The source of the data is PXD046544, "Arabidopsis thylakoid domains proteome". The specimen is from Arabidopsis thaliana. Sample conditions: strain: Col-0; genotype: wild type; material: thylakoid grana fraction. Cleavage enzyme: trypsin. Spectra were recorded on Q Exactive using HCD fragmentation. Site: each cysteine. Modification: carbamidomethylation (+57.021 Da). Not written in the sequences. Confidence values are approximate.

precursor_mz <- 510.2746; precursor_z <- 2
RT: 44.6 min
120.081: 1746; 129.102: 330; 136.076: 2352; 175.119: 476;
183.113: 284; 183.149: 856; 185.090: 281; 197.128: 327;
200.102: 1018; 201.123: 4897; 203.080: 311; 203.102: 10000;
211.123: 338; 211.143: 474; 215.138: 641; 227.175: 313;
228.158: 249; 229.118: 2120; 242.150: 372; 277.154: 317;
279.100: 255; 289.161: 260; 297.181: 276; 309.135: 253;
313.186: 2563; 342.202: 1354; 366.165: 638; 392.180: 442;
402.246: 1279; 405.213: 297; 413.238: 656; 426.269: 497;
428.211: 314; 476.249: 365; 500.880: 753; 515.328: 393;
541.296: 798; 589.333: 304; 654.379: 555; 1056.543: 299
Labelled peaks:
203.102	y(2) +PS
366.165	y(3) +Y
229.118	b(2) +DL
342.202	b(3) +L
413.238	b(4) +A
541.296	b(5) +Q
654.379	b(6) +L
185.090	y(2)-H2O
201.123	a(2)
200.102	internal-AQ
227.175	internal-LL
242.150	internal-QL
277.154	internal-LY
313.186	internal-LAQ
405.213	internal-QLY
426.269	internal-LLAQ
476.249	internal-AQLY
136.076	Y immonium
Best hit: DLLAQLYPS
Estimated confidence: confident
Elemental formula: C47H74N10O15
Calculated monoisotopic mass: 1018.5335 Da
Bond coverage: 6 of 8
Observed mass: 1018.535 Da
Cleavage: one end was not made by the enzyme